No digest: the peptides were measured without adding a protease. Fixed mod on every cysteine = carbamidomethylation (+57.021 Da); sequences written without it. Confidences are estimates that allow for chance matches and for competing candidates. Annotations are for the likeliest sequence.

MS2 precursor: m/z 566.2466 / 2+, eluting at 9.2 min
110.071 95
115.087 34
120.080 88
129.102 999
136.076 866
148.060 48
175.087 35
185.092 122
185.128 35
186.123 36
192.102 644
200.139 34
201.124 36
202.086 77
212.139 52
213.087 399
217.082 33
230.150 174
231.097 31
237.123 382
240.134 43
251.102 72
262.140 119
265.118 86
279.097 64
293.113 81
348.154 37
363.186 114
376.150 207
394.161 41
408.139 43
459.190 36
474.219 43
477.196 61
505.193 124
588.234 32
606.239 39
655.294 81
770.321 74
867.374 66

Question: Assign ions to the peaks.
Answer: immonium Y = 136.076, a2 = 237.123, y2 = 262.140, b2 = 265.118, y3 = 363.186, PDY internal = 376.150, YET internal = 394.161, DYE internal = 408.139, b4-H2O = 459.190, y4-H2O = 474.219, b4 = 477.196, PDYE internal = 505.193, PDYET internal = 606.239, y5 = 655.294, y6 = 770.321, y7 = 867.374

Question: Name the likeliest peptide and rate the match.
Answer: YTPDYETKD [0.99]

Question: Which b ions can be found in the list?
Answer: b2 and b4.

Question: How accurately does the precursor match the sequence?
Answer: That is an error of +1.6 ppm, since the calculated m/z is 566.2457.